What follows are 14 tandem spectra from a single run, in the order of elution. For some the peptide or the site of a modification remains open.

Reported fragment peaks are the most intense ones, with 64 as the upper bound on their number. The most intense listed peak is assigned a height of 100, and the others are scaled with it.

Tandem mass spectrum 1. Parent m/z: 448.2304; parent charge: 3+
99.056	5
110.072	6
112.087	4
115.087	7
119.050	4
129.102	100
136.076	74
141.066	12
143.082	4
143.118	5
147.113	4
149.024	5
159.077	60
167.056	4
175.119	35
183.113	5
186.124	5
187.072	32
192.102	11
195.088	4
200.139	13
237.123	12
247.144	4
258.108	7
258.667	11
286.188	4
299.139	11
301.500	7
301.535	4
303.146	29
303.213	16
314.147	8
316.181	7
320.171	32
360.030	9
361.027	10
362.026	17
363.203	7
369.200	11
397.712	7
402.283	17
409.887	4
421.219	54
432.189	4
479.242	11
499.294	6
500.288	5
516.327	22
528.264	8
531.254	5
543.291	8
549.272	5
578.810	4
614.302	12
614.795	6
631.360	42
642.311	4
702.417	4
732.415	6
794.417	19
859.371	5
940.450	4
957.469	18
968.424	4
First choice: no reliable match

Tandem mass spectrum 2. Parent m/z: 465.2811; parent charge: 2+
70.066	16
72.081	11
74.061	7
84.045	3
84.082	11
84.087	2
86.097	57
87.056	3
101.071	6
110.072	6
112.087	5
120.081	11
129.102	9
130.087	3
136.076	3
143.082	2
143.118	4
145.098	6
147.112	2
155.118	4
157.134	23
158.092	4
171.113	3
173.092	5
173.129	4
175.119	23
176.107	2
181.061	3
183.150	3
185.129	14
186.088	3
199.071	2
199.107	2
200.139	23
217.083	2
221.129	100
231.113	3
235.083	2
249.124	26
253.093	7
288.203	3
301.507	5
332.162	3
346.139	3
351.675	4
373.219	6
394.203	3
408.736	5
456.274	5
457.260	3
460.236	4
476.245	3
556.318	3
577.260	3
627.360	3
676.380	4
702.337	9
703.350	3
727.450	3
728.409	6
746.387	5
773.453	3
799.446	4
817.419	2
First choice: LATALRER
Confidence: possible
Also possible: none in contention
Identified fragments: 86.097 (L/I immonium), 175.119 (y1), 157.134 (a2), 185.129 (b2), 74.061 (T immonium), 373.219 (y6++), 728.409 (y6-NH3), 112.087 (R-NH3 immonium), 408.736 (y7++), 456.274 (precursor-H2O++), 799.446 (y7-NH3), 158.092 (y1-NH3), 84.045 (E-H2O immonium), 627.360 (y5-NH3), 556.318 (y4-NH3)

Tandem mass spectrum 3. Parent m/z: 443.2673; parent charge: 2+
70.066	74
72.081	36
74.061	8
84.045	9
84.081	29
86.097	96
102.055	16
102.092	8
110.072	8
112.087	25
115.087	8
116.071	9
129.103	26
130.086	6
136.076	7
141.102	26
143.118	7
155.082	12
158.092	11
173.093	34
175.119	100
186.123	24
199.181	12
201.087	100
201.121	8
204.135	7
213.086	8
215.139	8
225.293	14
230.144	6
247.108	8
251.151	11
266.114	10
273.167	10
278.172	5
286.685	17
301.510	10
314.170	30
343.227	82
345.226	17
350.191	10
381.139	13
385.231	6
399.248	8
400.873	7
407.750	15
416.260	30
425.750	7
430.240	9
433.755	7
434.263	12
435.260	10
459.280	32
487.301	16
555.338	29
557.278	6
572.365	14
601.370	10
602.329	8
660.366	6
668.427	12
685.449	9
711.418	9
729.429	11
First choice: AELLGARR
Confidence: likely
Also possible: none in contention
Identified fragments: 175.119 (y1), 201.087 (b2), 86.097 (L/I immonium), 343.227 (y6++), 173.093 (a2), 459.280 (y4), 314.170 (b3), 555.338 (y5-NH3), 112.087 (R-NH3 immonium), 286.685 (y5++), 102.055 (E immonium), 407.750 (y7++), 572.365 (y5), 434.263 (precursor-H2O++), 668.427 (y6-NH3), 158.092 (y1-NH3), 84.045 (E-H2O immonium), 685.449 (y6), 711.418 (b7), 385.231 (y3-NH3), 230.144 (y4++), 278.172 (y5-NH3++)

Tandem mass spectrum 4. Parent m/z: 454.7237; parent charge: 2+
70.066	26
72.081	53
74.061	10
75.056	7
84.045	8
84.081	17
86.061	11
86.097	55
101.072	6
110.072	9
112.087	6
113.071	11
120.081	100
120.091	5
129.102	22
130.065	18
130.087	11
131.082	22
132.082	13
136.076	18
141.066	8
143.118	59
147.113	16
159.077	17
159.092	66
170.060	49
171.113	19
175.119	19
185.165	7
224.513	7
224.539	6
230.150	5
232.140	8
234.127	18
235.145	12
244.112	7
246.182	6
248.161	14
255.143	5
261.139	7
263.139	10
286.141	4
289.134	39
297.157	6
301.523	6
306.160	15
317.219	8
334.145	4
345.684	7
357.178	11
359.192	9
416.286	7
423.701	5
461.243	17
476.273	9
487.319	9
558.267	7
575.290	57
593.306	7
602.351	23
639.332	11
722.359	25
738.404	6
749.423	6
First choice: WFNTQGR
Confidence: probable
Also possible: none in contention
Identified fragments: 120.081 (F immonium), 159.092 (W immonium), 575.290 (y5), 722.359 (y6), 175.119 (y1), 461.243 (y4), 306.160 (a2), 74.061 (T immonium), 232.140 (y2), 84.045 (Q-NH3 immonium), 558.267 (y5-NH3), 112.087 (R-NH3 immonium), 101.072 (Q immonium)

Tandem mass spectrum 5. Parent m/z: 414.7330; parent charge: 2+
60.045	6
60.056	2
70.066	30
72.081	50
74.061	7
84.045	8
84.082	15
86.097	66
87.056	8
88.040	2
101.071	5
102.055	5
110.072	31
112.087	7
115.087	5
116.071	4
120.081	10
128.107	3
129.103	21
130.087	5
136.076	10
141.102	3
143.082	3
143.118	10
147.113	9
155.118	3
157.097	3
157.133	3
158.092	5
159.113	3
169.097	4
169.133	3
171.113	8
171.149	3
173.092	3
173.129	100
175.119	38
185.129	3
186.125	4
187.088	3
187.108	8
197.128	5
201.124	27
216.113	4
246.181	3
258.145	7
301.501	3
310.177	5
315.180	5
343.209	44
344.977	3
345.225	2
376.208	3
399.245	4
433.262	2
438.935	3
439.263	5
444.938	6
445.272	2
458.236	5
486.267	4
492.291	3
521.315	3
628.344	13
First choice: SLGLDPAR
Confidence: possible
Also possible: none in contention
Identified fragments: 173.129 (a2), 86.097 (L/I immonium), 343.209 (y3), 175.119 (y1), 70.066 (P immonium), 201.124 (b2), 628.344 (y6), 143.118 (int LG-CO), 171.113 (int LG), 112.087 (R-NH3 immonium), 258.145 (b3), 60.045 (a1), 158.092 (y1-NH3), 458.236 (y4), 169.097 (int PA), 141.102 (int PA-CO), 88.040 (D immonium)

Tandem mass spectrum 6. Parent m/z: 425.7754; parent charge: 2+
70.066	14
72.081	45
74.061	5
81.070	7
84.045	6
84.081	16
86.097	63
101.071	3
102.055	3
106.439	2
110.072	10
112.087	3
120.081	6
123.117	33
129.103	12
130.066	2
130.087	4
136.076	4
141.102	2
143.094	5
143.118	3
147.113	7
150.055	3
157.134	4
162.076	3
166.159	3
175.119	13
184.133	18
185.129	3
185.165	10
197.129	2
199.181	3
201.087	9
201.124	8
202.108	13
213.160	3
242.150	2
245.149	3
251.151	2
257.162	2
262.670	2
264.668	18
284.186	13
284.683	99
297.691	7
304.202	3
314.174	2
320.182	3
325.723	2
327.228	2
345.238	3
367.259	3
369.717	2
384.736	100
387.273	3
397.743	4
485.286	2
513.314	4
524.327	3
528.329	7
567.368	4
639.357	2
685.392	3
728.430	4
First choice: unknown

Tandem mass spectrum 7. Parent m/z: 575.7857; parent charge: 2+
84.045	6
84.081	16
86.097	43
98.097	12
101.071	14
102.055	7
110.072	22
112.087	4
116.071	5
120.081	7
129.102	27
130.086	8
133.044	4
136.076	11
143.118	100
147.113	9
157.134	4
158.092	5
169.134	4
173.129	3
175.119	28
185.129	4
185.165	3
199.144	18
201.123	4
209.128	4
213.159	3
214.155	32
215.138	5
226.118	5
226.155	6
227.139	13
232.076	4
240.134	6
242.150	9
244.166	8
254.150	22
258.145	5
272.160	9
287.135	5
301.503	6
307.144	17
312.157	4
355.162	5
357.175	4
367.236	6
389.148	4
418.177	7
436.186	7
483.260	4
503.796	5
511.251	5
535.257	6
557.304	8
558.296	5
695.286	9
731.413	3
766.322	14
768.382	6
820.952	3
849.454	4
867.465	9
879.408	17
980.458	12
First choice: no confident match

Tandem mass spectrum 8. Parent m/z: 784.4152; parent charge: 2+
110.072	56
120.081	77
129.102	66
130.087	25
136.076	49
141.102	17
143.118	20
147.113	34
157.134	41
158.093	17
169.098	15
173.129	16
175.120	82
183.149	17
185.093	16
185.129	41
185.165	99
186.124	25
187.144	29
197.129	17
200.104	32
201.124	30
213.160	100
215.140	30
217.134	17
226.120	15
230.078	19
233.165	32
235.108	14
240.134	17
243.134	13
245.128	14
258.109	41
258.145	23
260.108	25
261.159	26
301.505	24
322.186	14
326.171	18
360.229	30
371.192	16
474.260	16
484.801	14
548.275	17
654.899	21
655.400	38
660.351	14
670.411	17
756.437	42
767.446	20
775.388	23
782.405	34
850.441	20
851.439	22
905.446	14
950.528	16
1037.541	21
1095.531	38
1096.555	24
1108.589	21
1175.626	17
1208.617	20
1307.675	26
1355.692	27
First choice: unknown

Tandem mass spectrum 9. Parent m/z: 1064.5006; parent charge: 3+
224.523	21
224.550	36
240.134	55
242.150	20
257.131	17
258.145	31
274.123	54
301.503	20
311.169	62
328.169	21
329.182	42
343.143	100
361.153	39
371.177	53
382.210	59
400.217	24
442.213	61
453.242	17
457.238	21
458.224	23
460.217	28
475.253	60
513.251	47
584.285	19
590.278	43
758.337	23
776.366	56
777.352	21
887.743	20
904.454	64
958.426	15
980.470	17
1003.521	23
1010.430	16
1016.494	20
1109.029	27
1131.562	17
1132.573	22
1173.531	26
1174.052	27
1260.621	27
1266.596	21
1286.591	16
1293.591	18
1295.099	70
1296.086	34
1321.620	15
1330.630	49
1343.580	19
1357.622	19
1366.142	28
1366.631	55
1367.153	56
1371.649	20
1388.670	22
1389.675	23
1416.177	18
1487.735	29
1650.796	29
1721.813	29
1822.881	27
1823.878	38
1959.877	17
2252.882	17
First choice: no peptide assigned

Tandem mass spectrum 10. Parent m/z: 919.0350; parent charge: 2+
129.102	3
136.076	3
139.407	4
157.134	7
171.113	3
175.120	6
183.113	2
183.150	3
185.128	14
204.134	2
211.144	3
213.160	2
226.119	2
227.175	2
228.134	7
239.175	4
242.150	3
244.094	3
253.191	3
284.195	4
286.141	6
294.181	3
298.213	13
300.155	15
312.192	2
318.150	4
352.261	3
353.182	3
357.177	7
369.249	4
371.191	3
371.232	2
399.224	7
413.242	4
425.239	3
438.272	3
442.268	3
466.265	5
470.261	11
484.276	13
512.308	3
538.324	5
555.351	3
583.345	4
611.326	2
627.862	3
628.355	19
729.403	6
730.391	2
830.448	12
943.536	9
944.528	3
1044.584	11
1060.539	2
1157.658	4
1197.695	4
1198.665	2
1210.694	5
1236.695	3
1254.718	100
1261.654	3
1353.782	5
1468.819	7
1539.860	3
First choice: unknown

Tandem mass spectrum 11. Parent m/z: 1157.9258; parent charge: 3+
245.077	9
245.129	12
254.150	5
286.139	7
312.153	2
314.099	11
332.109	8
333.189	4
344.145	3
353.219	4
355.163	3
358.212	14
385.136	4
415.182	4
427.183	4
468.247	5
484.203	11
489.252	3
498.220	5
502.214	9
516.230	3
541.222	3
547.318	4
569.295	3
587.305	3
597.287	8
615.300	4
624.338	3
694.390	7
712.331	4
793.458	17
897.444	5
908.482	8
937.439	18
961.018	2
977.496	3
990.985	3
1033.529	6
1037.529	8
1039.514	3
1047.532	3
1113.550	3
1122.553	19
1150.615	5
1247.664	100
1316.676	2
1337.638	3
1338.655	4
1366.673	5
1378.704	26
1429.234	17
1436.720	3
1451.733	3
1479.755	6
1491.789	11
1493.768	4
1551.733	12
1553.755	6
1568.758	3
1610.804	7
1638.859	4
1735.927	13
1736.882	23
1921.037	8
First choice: unassigned

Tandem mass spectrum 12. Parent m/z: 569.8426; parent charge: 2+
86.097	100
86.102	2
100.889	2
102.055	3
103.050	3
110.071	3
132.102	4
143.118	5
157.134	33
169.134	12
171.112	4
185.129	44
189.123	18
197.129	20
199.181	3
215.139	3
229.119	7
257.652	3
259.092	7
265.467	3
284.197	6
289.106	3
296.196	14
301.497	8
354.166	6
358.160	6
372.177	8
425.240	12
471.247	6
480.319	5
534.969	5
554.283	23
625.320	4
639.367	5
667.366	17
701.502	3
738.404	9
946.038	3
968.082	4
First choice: ALVPVVEELLG
Confidence: possible
Also possible: none in contention
Identified fragments: 86.097 (L/I immonium), 185.129 (b2), 157.134 (a2), 554.283 (int PVVEE), 197.129 (int VP), 189.123 (y2), 667.366 (int PVVEEL), 296.196 (int VPV), 425.240 (int PVVE), 169.134 (int VP-CO), 372.177 (int EEL), 229.119 (int VE), 259.092 (int EE), 358.160 (int VEE), 284.197 (b3), 471.247 (int VEEL), 354.166 (int EEL-H2O), 480.319 (b5), 171.112 (y2-H2O), 102.055 (E immonium)

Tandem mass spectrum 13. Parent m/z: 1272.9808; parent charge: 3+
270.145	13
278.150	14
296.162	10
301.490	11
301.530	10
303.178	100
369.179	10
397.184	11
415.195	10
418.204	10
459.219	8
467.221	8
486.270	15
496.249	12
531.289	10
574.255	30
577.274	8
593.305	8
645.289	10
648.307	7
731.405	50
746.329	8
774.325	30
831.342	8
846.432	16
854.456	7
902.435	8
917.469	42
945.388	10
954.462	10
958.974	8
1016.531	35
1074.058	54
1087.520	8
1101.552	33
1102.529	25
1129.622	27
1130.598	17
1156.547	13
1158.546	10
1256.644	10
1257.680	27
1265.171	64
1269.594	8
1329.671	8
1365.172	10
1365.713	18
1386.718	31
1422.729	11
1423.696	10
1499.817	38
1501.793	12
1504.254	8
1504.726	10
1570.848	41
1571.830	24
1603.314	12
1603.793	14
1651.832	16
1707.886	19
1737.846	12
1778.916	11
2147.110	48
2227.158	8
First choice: unidentified

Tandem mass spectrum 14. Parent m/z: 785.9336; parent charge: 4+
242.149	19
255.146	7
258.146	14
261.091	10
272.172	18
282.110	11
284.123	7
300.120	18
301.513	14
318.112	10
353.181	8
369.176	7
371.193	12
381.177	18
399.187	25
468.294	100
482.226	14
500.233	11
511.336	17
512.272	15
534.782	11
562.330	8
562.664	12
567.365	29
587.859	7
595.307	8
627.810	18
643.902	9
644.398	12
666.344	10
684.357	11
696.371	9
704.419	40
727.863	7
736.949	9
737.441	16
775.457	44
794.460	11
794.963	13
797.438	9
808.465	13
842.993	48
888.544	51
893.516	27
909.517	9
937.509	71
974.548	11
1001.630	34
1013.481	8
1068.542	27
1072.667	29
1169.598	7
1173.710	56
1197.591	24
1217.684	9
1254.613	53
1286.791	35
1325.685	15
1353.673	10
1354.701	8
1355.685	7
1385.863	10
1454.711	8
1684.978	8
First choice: no peptide assigned

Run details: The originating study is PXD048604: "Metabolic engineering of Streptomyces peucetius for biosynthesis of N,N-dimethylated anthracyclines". Sample origin: Streptomyces peucetius subsp. caesius. Peptides were produced with trypsin as the protease. Spectra were recorded on Q Exactive HF using HCD fragmentation.